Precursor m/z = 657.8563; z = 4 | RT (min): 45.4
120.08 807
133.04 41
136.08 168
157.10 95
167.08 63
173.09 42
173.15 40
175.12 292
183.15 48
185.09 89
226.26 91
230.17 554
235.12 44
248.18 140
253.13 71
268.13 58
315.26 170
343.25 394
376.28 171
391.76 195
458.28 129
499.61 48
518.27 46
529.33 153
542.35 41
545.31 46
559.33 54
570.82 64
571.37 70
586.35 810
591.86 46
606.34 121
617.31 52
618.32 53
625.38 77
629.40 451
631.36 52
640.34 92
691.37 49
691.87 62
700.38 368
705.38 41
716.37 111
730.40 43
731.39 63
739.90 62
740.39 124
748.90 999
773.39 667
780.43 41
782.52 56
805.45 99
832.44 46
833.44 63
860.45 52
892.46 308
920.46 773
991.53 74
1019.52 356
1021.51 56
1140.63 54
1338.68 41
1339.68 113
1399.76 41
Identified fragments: 175.12 [y1]; 782.52 [y4]; 391.76 [y4^2+]; 1140.63 [y7]; 570.82 [y7^2+]; 606.34 [y8^2+]; 700.38 [y10^2+]; 748.90 [y11^2+]; 499.61 [y11^3+]; 805.45 [y12^2+]; 343.25 [b1]; 458.28 [b2]; 716.37 [b4]; 773.39 [b5]; 920.46 [b6]; 1019.52 [b7]; 691.37 [y10-18^2+]; 691.87 [y10-17^2+]; 739.90 [y11-18^2+]; 740.39 [y11-17^2+]; 315.26 [a1]; 559.33 [a3]; 892.46 [a6]; 991.53 [a7]; 157.10 [PS-28 internal]; 167.08 [PS-18 internal]; 173.09 [TA internal]; 185.09 [PS internal]; 120.08 [imm F]; 230.17 [whole tag]
Candidates, best first:
1) [+229.1629]-LDEEGFVLPSTANEDIHK[+229.1629]R	99%
Monoisotopic mass: 2627.3961 Da
Precursor error: +0.0 ppm
Bond coverage: 12 of 18
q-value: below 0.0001
From protein: FAST kinase domain-containing protein 3, mitochondrial (FASTKD3, Q14CZ7)
Residues: 572-590
Organism: Homo sapiens

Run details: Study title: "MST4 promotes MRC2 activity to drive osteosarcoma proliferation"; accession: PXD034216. The biological material was derived from Homo sapiens. Conditions of this sample: strain: SaOS-2; material: osteosarcoma cells; tmt mix: MST4 overexpression and empty vector control, three replicates each. Cleavage enzyme: trypsin. Instrument and fragmentation method: Orbitrap Fusion, HCD.